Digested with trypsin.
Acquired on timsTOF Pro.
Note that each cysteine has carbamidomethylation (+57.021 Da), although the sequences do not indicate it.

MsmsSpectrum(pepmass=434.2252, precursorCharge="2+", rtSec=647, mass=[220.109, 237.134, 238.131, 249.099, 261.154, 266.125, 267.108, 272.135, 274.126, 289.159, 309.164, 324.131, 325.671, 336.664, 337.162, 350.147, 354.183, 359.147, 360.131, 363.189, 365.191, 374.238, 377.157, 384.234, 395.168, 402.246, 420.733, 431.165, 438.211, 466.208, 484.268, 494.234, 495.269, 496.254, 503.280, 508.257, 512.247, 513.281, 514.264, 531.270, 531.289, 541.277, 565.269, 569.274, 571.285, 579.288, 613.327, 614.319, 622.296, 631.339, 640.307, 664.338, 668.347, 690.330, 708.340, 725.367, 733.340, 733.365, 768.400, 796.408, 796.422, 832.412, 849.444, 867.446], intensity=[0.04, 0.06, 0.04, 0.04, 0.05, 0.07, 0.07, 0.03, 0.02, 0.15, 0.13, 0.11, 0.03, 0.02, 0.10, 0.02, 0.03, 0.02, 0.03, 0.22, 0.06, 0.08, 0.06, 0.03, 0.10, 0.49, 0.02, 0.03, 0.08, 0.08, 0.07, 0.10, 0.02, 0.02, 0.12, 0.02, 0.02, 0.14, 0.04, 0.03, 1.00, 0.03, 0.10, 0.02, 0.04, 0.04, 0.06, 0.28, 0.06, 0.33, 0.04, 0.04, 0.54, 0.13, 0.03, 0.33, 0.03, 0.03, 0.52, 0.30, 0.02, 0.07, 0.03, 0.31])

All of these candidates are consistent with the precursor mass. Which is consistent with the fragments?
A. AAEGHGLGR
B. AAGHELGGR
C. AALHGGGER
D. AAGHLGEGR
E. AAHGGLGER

The answer is B, AAGHELGGR. Matched b and y ions per candidate: 5 for A, 10 for B, 3 for C, 6 for D and 5 for E.

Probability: 0.99
What each peak is: [(531.289, "y5"), (668.347, "y6"), (402.246, "y4"), (725.367, "y7"), (867.446, "p"), (796.408, "y8"), (363.189, "y7 2+"), (289.159, "y3"), (513.281, "y5-H2O"), (309.164, "a4"), (324.131, "GHE internal"), (337.162, "b4"), (395.168, "AGHE internal"), (466.208, "b5"), (438.211, "a5"), (266.125, "AGH internal"), (267.108, "HE internal"), (249.099, "HE-H2O internal"), (514.264, "y5-NH3"), (579.288, "b6"), (354.183, "y7-H2O 2+"), (708.340, "y7-NH3"), (384.234, "y4-H2O"), (272.135, "y3-NH3"), (325.671, "y6-H2O 2+")]